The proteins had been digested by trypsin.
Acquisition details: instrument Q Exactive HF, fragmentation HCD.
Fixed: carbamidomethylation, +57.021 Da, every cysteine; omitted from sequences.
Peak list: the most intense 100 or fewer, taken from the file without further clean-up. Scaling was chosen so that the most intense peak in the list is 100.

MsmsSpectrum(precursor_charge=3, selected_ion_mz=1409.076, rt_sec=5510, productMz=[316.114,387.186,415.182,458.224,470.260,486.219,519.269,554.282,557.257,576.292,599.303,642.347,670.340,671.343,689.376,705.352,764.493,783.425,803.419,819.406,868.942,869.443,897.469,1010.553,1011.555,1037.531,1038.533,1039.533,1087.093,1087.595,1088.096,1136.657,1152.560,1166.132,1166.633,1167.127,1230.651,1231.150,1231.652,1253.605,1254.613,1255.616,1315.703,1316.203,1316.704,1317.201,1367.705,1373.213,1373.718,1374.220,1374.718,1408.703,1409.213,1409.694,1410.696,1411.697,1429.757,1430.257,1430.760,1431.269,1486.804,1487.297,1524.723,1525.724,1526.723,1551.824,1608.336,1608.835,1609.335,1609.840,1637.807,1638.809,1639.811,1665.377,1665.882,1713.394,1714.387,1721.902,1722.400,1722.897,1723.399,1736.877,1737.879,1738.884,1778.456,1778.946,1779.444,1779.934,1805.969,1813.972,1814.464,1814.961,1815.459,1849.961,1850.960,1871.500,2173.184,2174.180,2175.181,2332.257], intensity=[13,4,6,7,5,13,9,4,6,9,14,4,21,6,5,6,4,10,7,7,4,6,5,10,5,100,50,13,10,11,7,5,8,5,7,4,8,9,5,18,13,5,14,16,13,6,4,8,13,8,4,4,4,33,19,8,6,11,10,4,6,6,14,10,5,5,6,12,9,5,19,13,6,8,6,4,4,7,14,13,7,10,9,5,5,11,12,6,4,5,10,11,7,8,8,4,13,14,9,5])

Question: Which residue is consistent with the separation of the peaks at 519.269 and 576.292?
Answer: Delta = 57.023; match: glycine (G) (residue mass 57.021).

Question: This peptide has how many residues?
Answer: Peptide length = 40 residues.

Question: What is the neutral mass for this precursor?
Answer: With 1.00728 as the proton mass, (m/z − 1.00728) × 3 = 4224.206 Da.

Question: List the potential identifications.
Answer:
1. AEDVALALNLDELLDGIEGTPLLLVLDGVTDPHNLGACLR [99%]

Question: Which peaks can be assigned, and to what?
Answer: 519.269 y4, 576.292 y5 +G, 689.376 y6 +L, 803.419 y7 +N, 1037.531 y9 +PH, 1152.560 y10 +D, 1253.605 y11 +T, 705.352 y13 2+ +GV, 1524.723 y14 +D, 1637.807 y15 +L, 819.406 y15 2+, 1736.877 y16 +V, 868.942 y16 2+, 1849.961 y17 +L, 2173.184 y20 +PLL, 1087.093 y20 2+, 1166.132 y22 2+ +GT, 1230.651 y23 2+ +E, 1315.703 y25 2+ +GI, 1373.213 y26 2+ +D, 1429.757 y27 2+ +L, 1608.336 y30 2+ +DEL, 1721.902 y32 2+ +NL, 1813.972 y34 2+ +AL, 316.114 b3 +AED, 415.182 b4 +V, 486.219 b5 +A, 599.303 b6 +L, 670.340 b7 +A, 783.425 b8 +L, 897.469 b9 +N, 1010.553 b10 +L, 1367.705 b13 +DEL, 1713.394 y32-NH3 2+, 387.186 a4, 458.224 a5, 642.347 a7, 671.343 b7 M+1, 869.443 y16 2+ M+1, 1011.555 b10 M+1, 1038.533 y9 M+1, 1039.533 y9 M+2, 1087.595 y20 2+ M+1, 1088.096 y20 2+ M+2, 1166.633 y22 2+ M+1, 1167.127 y22 2+ M+2, 1231.150 y23 2+ M+1, 1231.652 y23 2+ M+2, 1254.613 y11 M+1, 1255.616 y11 M+2, 1316.203 y25 2+ M+1, 1316.704 y25 2+ M+2, 1317.201 y25 2+ M+3, 1373.718 y26 2+ M+1, 1374.220 y26 2+ M+2, 1374.718 y26 2+ M+3, 1430.257 y27 2+ M+1, 1430.760 y27 2+ M+2, 1431.269 y27 2+ M+3, 1525.724 y14 M+1, 1526.723 y14 M+2, 1608.835 y30 2+ M+1, 1609.335 y30 2+ M+2, 1609.840 y30 2+ M+3, 1638.809 y15 M+1, 1639.811 y15 M+2, 1722.400 y32 2+ M+1, 1722.897 y32 2+ M+2, 1723.399 y32 2+ M+3, 1737.879 y16 M+1, 1738.884 y16 M+2, 1814.464 y34 2+ M+1, 1814.961 y34 2+ M+2, 1815.459 y34 2+ M+3, 1850.960 y17 M+1, 2174.180 y20 M+1, 2175.181 y20 M+2

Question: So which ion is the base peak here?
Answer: The peak at m/z 1037.531 is y9: the last 9 residues (PHNLGACLR), charge 1+.